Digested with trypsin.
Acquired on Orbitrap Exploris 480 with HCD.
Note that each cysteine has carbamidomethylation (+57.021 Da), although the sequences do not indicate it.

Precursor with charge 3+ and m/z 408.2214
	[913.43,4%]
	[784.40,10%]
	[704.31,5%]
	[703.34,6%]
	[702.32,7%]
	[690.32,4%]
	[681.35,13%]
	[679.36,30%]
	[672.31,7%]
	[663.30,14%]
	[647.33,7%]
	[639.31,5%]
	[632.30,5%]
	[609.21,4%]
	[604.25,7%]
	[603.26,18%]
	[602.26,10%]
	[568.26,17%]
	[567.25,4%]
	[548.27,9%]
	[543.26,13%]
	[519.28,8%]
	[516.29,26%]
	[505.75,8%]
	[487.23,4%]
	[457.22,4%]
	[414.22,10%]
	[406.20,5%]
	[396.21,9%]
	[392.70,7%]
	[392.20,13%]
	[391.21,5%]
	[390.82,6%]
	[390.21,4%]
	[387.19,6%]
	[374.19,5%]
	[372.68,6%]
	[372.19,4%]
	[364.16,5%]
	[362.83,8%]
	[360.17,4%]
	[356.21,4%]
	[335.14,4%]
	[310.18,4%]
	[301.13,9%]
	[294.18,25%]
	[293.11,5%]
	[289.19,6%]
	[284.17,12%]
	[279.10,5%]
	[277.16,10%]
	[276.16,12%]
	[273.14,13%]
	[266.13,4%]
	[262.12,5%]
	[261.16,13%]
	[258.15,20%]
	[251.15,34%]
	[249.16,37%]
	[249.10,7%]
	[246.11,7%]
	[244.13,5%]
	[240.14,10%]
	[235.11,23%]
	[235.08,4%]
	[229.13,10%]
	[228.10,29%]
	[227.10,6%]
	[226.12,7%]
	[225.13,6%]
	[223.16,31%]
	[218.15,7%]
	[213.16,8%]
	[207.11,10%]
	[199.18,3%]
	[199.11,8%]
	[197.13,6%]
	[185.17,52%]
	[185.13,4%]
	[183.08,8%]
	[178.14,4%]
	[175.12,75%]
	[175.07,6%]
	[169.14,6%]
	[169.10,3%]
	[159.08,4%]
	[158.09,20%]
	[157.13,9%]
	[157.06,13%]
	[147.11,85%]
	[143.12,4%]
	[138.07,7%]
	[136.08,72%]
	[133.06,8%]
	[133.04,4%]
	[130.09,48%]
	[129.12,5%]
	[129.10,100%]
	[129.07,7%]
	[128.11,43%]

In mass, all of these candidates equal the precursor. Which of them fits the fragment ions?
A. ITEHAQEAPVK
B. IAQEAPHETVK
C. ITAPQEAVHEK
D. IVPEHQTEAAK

D
Compare the matched b and y ions: 1 for A, 4 for B, 3 for C and 11 for D.

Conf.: 0.99
What each peak is: 147.11: y1 +K, 218.15: y2 +A, 289.19: y3 +A, 519.28: y5 +TE, 647.33: y6 +Q, 784.40: y7 +H, 392.70: y7++, 913.43: y8 +E, 457.22: y8++, 505.75: y9++ +P, 213.16: b2 +IV, 129.10: y1-H2O, 130.09: y1-NH3, 185.17: a2